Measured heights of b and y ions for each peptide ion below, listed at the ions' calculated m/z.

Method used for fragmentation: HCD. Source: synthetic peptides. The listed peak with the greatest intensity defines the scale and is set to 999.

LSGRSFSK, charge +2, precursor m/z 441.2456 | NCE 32
147.113 388 y1
201.123 137 b2
234.145 142 y2
341.188 57 y6²⁺
384.704 382 y7²⁺
648.346 126 b6
681.368 341 y6
735.378 249 b7
768.400 999 y7

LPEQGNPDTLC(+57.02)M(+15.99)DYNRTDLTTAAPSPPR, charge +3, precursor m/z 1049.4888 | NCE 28
175.119 86 y1
211.144 263 b2
340.187 145 b3
468.245 201 b4
525.267 108 b5
553.309 200 y5
639.310 411 b6
748.894 69 y14²⁺
796.431 112 y8
830.426 366 y15²⁺
1010.563 257 y10
1041.473 371 y18²⁺
1098.015 158 y19²⁺
1125.590 104 y11
1148.538 395 y20²⁺
1206.052 95 y21²⁺
1254.578 999 y22²⁺
1311.600 77 y23²⁺
1340.110 358 y24²⁺
1438.147 144 b26²⁺
1468.661 153 y26²⁺

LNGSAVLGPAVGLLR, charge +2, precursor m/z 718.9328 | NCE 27
175.119 20 y1
228.134 62 b2
285.156 42 b3
288.203 15 y2
363.237 5 y7²⁺
372.188 31 b4
391.748 2 y8²⁺
401.287 8 y3
443.225 42 b5
448.290 5 y9²⁺
458.309 79 y4
497.824 4 y10²⁺
533.343 3 y11²⁺
542.293 116 b6
557.377 20 y5
605.369 5 y13²⁺
628.414 3 y6
655.377 60 b7
662.391 5 y14²⁺
712.399 35 b8
725.467 346 y7
782.488 999 y8
880.489 6 b10
895.572 652 y9
979.557 13 b11
994.641 220 y10
1036.579 2 b12
1065.678 107 y11
1149.663 3 b13
1152.710 35 y12
1209.731 80 y13
1262.747 3 b14
1323.774 5 y14

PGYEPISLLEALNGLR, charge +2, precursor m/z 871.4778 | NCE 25
155.081 71 b2
175.119 115 y1
318.145 147 b3
447.187 920 b4
572.352 62 y5
643.389 90 y6
648.388 123 y12²⁺
657.324 88 b6
712.909 74 y13²⁺
744.356 77 b7
772.431 138 y7
857.440 110 b8
885.515 195 y8
970.524 143 b9
1085.631 164 y10
1099.567 107 b10
1295.768 999 y12

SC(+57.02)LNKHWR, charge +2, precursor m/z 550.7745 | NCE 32
175.119 504 y1
248.070 853 b2
361.154 104 b3
361.198 545 y2
370.701 107 y5²⁺
427.243 198 y6²⁺
463.719 31 b7²⁺
475.197 49 b4
498.257 999 y3
507.259 420 y7²⁺
603.292 36 b5
626.352 392 y4
740.395 874 y5
853.479 753 y6
926.430 94 b7

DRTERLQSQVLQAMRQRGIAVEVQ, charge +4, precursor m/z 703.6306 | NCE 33
147.076 999 y1
246.145 196 y2
272.135 32 b2
329.667 98 b5²⁺
386.209 26 b6²⁺
450.238 29 b7²⁺
493.754 28 b8²⁺
502.226 38 b4
557.784 23 b9²⁺
604.988 54 b15³⁺
607.318 48 b10²⁺
609.340 19 y16³⁺
638.351 111 y17³⁺
647.674 17 b16³⁺
663.860 59 b11²⁺
679.372 23 y12²⁺
727.889 22 b12²⁺
743.401 46 y13²⁺
756.410 32 b19³⁺
763.408 26 b13²⁺
780.089 26 b20³⁺
799.943 74 y14²⁺
813.112 24 b21³⁺
813.780 23 y21³⁺
847.462 145 y22³⁺
849.478 72 y15²⁺
856.126 118 b22³⁺
889.149 26 b23³⁺
913.507 46 y16²⁺
957.023 73 y17²⁺
1077.594 22 y19²⁺

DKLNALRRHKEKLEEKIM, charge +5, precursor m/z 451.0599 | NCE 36
150.058 999 y1
244.129 93 b2
263.142 115 y2
323.198 18 b8³⁺
357.213 42 b3
391.237 75 y3
445.754 18 y7²⁺
480.938 17 y11³⁺
484.293 26 b8²⁺
497.295 95 b12³⁺
520.280 65 y4
534.990 30 b13³⁺
542.293 23 b5
574.323 27 y9²⁺
578.004 66 b14³⁺
621.018 254 b15³⁺
632.360 27 y15³⁺
649.323 45 y5
663.717 115 b16³⁺
670.054 55 y16³⁺
745.439 84 b12²⁺
801.981 26 b13²⁺
866.502 41 b14²⁺
931.024 66 b15²⁺